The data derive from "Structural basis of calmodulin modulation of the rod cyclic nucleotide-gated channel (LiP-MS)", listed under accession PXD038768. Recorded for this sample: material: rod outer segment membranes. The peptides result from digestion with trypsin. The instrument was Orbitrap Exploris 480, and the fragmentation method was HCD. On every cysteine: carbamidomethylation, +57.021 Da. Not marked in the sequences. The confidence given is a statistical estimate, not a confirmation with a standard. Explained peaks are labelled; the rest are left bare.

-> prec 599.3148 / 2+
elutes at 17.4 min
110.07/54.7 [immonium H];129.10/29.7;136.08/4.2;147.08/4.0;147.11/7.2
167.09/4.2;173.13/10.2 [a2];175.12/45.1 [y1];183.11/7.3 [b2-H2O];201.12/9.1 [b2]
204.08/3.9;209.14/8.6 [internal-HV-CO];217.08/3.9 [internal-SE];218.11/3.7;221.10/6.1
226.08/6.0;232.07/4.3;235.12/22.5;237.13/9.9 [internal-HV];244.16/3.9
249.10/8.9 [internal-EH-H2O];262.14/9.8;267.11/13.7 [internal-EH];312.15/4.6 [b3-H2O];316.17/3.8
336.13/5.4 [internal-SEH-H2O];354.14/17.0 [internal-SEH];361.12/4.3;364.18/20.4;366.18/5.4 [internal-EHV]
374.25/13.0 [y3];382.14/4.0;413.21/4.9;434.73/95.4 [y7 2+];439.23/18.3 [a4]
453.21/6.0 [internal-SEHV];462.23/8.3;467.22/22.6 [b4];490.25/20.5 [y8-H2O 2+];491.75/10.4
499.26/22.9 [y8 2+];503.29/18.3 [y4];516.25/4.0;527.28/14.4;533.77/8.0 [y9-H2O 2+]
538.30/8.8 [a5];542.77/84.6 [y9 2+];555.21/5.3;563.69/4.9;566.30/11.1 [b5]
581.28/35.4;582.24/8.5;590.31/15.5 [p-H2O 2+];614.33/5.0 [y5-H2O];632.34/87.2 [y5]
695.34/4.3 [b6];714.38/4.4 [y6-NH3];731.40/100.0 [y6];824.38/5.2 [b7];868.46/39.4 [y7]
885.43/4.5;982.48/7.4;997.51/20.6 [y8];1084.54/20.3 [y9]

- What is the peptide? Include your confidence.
  ISEHVEEAKR
Chance of being right: 99%

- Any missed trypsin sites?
  1, located after K9.

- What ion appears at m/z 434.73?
  The peak at m/z 434.73 is the ion y7 2+, which here means the last 7 residues (HVEEAKR), charge 2+.

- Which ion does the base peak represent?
  m/z 731.40 is identified as y6, representing the last 6 residues (VEEAKR), charge 1+.